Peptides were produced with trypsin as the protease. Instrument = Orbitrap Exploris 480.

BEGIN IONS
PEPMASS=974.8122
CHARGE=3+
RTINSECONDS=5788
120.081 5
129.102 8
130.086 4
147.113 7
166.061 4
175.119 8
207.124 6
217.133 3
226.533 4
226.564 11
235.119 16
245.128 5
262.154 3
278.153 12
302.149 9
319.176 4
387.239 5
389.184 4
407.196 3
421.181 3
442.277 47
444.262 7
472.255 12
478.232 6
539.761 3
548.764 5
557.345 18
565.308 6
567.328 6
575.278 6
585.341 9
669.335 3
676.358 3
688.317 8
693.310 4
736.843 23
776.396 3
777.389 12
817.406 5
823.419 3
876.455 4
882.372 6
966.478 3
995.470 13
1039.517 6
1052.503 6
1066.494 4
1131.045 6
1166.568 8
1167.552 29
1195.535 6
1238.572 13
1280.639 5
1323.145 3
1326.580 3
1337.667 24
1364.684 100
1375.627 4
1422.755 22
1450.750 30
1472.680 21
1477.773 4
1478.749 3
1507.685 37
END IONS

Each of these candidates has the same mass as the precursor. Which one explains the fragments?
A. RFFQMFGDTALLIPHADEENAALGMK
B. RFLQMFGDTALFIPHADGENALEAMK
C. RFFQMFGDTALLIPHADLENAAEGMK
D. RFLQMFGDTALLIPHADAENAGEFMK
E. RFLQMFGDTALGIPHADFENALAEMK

Candidate E, RFLQMFGDTALGIPHADFENALAEMK.

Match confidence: high
Explained peaks:
120.08	immonium F
129.10	y1-18
130.09	y1-17
147.11	y1
278.15	y2
389.18	y3-18
407.20	y3
421.18	internal-PHAD
478.23	y4
539.76	b9-18^2
548.76	b9^2
575.28	b10-18^2
669.34	b12^2
676.36	b5
688.32	y12^2
736.84	y13^2
776.40	y7
823.42	b6
995.47	b8
1052.50	y9
1131.05	b20^2
1166.57	b21^2
1167.55	b10
1238.57	y11
1280.64	b11
1323.15	b24^2
1337.67	b12
1375.63	y12
1422.76	a13
1450.75	b13
1472.68	y13